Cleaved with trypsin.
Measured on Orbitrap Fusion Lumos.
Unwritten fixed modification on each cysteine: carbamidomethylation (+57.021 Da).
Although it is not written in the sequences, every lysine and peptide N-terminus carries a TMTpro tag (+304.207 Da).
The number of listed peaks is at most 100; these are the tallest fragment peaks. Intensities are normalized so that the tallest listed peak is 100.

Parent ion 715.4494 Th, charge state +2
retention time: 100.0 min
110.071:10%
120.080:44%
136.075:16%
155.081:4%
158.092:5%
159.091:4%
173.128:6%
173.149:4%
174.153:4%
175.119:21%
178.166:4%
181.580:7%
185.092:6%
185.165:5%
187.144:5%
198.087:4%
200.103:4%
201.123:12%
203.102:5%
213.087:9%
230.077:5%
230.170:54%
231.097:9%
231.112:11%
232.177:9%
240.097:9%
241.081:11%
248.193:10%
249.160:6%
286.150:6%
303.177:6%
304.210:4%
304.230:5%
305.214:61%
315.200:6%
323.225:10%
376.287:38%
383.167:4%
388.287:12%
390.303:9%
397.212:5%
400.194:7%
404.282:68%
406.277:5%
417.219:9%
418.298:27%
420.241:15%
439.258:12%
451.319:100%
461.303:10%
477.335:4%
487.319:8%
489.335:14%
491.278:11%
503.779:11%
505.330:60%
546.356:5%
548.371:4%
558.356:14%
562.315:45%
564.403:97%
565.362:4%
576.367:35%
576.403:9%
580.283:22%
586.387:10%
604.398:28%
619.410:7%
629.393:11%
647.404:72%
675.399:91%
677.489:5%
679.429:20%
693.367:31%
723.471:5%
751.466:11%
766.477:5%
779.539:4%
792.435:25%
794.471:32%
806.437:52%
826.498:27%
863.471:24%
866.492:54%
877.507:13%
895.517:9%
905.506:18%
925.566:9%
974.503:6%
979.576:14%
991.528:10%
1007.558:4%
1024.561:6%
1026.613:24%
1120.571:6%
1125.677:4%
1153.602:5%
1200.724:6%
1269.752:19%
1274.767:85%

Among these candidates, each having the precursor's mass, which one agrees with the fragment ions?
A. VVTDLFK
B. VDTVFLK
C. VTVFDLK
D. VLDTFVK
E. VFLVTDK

Candidate C. Matched fragment ions of the b and y series: 6 for A, 6 for B, 12 for C, 4 for D and 5 for E.

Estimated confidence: 0.99
Matched peaks:
120.08 immonium F
305.21 cleaved tag
376.29 a1
404.28 b1
451.32 y1
477.34 a2
487.32 b2-H2O
505.33 b2
564.40 y2
576.40 a3
586.39 b3-H2O
604.40 b3
679.43 y3
723.47 a4
751.47 b4
826.50 y4
866.49 b5
925.57 y5
979.58 b6
1026.61 y6
Probably mixed in: LASAFTEEQAVLYNQR, 3+, precursor 715.38. Ions: y1 175.12, y2 303.18, y3 417.22, b2 489.34, b3 576.37, y4 580.28, b4 647.40, y5 693.37, y6 792.44, b5 794.47, y7 863.47, b6 895.52, y8 991.53, b7 1024.56, y9 1120.57, b8 1153.60